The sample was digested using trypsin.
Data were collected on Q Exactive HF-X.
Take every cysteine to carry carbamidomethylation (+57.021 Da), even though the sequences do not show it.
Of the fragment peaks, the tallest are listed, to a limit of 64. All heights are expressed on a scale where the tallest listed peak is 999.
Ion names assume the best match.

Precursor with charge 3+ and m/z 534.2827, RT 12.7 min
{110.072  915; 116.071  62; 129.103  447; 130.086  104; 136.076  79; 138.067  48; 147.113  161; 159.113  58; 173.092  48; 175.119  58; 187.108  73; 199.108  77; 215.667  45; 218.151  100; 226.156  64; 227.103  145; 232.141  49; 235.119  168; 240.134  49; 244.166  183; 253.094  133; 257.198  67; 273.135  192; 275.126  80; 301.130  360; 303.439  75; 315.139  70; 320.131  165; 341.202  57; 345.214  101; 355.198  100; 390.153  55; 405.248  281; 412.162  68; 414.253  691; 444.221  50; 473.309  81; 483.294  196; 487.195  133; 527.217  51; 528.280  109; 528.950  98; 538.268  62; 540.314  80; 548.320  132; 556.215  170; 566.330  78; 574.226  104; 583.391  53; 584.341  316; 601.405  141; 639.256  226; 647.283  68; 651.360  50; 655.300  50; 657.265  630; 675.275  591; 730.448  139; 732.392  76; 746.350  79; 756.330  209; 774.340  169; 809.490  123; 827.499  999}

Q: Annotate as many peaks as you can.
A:
imm. H	110.072
y1-18	129.103
y1-17	130.086
imm. Y	136.076
y1	147.113
TP internal	199.108
y2-18	226.156
PE internal	227.103
y2	244.166
KK internal	257.198
a2	273.135
b2	301.130
y3	345.214
PEK internal	355.198
y7-18(2+)	405.248
b3-18	412.162
y7(2+)	414.253
y4	473.309
PEKK internal	483.294
b4	487.195
precursor-18(3+)	528.280
b5-18	556.215
b5	574.226
y5-18	583.391
PEKKT internal	584.341
y5	601.405
a6	647.283
b6-18	657.265
b6	675.275
y6	730.448
y13(2+)	732.392
a7	746.350
b7-18	756.330
b7	774.340
y7-18	809.490
y7	827.499

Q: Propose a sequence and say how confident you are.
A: HYEGSTVPEKKTPK 0.99

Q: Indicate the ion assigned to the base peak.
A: Identity of m/z 827.499: y7 - the last 7 residues (PEKKTPK), charge 1+.

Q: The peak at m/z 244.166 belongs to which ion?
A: m/z 244.166 is y2: the last 2 residues (PK), charge 1+.

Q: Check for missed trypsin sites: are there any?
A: 2 missed: after K10 and K11.

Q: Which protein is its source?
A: Haptoglobin (HP, P00738, Homo sapiens), residues 312 to 325.